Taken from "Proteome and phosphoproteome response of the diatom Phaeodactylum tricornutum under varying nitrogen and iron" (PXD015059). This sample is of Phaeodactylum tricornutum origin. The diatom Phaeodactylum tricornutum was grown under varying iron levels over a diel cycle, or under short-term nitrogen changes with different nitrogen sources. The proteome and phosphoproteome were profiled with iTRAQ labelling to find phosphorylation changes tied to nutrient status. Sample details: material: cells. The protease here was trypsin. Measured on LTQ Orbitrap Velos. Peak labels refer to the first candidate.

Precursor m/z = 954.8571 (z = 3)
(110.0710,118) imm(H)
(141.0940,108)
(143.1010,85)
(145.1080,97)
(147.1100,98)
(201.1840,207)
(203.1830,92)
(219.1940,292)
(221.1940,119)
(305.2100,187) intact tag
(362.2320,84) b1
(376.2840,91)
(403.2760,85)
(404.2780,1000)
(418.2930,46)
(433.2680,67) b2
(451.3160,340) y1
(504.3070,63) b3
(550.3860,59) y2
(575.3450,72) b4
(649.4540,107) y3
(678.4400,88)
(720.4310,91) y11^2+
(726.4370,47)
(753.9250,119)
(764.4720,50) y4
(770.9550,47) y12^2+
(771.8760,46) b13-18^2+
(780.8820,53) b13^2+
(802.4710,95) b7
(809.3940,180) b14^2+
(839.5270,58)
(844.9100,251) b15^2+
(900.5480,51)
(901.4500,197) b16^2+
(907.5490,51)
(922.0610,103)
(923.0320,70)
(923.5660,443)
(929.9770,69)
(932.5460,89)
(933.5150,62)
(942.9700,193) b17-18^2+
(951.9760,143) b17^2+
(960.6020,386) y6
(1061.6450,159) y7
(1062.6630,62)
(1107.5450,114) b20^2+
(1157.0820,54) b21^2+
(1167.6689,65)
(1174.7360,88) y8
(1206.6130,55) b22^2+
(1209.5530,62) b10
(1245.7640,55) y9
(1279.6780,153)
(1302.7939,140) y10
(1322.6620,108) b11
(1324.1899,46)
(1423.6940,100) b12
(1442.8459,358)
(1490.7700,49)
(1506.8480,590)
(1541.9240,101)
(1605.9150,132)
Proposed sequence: [+304.2054]-GAAAGGIC[+57.0215]C[+57.0215]SITHGALTPVDVVK[+304.2054]
Certainty: 0.99
Theoretical neutral mass: 2861.5353 Da; Mass error: +4.9 ppm; Intensity explained: 42%; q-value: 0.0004; Protein match: Uncharacterized protein (PTTT1_LOCUS47325, A0A8J9T5D2); Residues: 26-48; Species: Phaeodactylum tricornutum; Measured neutral mass: 2861.549 Da